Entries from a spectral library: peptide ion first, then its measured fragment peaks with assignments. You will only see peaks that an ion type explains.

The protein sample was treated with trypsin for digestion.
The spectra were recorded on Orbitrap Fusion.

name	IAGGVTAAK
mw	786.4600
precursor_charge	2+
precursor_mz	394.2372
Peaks
86.096, 999 [immonium L/I]
101.071, 31 [internal AG-CO]
129.065, 17 [internal AG]
129.102, 240 [y1-H2O]
130.086, 65 [y1-NH3]
147.113, 99 [y1]
155.082, 23 [internal TA-H2O]
157.097, 29 [internal GV]
157.133, 461 [a2]
173.092, 30 [internal TA]
185.128, 209 [b2]
187.107, 28 [y4-NH3(2+)]
200.139, 17 [y2-H2O]
201.123, 24 [y2-NH3]
214.119, 21 [internal GGV]
218.150, 95 [y2]
240.135, 23 [internal GVT-H2O]
242.150, 15 [b3]
244.130, 19 [internal TAA]
258.146, 31 [internal GVT]
285.157, 32 [internal AGGV]
289.187, 111 [y3]
315.166, 21 [internal GGVT]
390.235, 160 [y4]
489.303, 14 [y5]
546.326, 43 [y6]
585.330, 18 [y7-H2O]
603.346, 539 [y7]
674.382, 458 [y8]
//
Conf.: confident, 99%

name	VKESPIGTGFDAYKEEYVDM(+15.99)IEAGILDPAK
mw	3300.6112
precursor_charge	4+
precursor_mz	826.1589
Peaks
215.139, 107 [internal IE-CO]
218.149, 66 [y2]
228.171, 89 [b2]
242.149, 79 [internal AGI]
243.132, 110 [internal IE]
263.070, 200 [internal DM(+15.99)]
315.203, 759 [y3]
362.135, 80 [internal VDM(+15.99)]
430.230, 234 [y4]
444.241, 89 [b4]
543.315, 336 [y5]
566.287, 88 [b11(2+)]
654.383, 134 [b6]
656.399, 162 [y6]
710.339, 169 [b19(3+)]
713.420, 917 [y7]
759.360, 89 [b20(3+)]
784.456, 999 [y8]
810.166, 89 [precursor-CH4SO(4+)]
876.428, 312 [b16(2+)]
895.487, 157 [y9-H2O]
913.497, 912 [y9]
948.962, 61 [b17-H2O(2+)]
949.457, 82 [b17-NH3(2+)]
953.466, 62 [y26(3+)]
957.963, 279 [b17(2+)]
958.463, 361 [b17(2+) M+1]
998.494, 97 [b18-H2O(2+)]
1007.490, 272 [b18(2+)]
1026.583, 225 [y10]
1065.007, 723 [b19(2+)]
1129.522, 87 [b20-H2O(2+)]
1131.572, 109 [b11]
1138.527, 593 [b20(2+)]
1186.074, 84 [b21-H2O(2+)]
1323.606, 96 [b24(2+)]
1365.674, 157 [b13]
//
Conf.: confident, 99%

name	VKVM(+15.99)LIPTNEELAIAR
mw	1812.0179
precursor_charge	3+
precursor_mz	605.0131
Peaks
175.119, 190 [y1]
246.156, 213 [y2]
359.240, 275 [y3]
360.196, 100 [internal VM(+15.99)L]
430.278, 999 [y4]
442.194, 250 [internal PTNE]
473.281, 162 [internal VM(+15.99)LI]
543.362, 897 [y5]
548.788, 189 [y10-NH3(2+)]
557.299, 381 [y10(2+)]
571.237, 221 [internal PTNEE]
587.359, 236 [b5]
636.444, 112 [b6-CH4SO]
672.409, 665 [y6]
700.443, 980 [b6]
801.449, 344 [y7]
915.492, 418 [y8]
1113.589, 167 [y10]
//
Conf.: confident, 99%

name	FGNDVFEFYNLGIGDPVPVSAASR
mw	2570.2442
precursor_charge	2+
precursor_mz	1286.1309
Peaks
175.119, 63 [y1]
434.165, 109 [b4]
491.255, 171 [y5]
687.378, 815 [y7]
809.338, 106 [b7]
883.500, 999 [y9]
998.524, 99 [y10]
1055.545, 479 [y11]
1168.618, 131 [y12]
1225.649, 525 [y13]
1338.740, 193 [y14]
1452.786, 144 [y15]
1615.821, 115 [y16]
//
Conf.: confident, 99%